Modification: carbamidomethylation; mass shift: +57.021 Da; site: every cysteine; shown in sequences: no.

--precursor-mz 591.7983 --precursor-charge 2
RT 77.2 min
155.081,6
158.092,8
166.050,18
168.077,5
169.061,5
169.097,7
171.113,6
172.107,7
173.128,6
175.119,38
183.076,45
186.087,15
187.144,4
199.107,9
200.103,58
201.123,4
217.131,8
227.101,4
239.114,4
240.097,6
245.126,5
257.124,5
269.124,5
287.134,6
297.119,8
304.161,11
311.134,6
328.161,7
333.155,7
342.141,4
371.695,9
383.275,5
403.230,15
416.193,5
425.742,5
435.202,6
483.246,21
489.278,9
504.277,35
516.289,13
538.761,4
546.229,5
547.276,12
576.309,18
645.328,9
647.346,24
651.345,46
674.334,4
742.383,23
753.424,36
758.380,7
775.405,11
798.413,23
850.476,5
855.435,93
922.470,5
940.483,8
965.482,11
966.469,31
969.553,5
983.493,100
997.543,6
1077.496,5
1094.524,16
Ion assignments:
175.119 → y1 +R
304.161 → y2 +E
403.230 → y3 +V
504.277 → y4 +T
651.345 → y5 +F
798.413 → y6 +F
855.435 → y7 +G
983.493 → y8 +Q
200.103 → b2 +AQ
328.161 → b3 +Q
158.092 → y1-NH3
287.134 → y2-NH3
965.482 → y8-H2O
966.469 → y8-NH3
483.246 → y8-H2O²⁺
1094.524 → y9-NH3
547.276 → y9-H2O²⁺
183.076 → b2-NH3
311.134 → b3-NH3
172.107 → a2
173.128 → internal TV-CO
186.087 → internal QG
201.123 → internal TV
257.124 → internal QQ
333.155 → internal QGF
Ranked matches:
1. AQQGFFTVER, 99%
Modifications: none | Formula: C53H79N15O16 | Calculated mass: 1181.5829 Da | Precursor error: -0.7 ppm | Explained intensity: 65% | Bond coverage: 8 of 9 | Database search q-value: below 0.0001 | Precursor neutral mass: 1181.582 Da | Residues the ladder does not order: A1-Q2
Probably co-isolated: ILRPASDPFQASGGLSR (3+), giving b3 383.275, y5 489.278, y6 576.309, y7 647.346, b7 753.424, y8 775.405, b8 850.476, y9 922.470, b9 997.543

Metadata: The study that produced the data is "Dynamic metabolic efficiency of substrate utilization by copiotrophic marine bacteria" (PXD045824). Species in the dataset: Alteromonas macleodii and Ruegeria pomeroyi DSS-3. The sample: strain: DSS-3; material: cells; medium: acetate. Cleavage enzyme: trypsin. The experiment used Orbitrap Fusion as its mass spectrometer.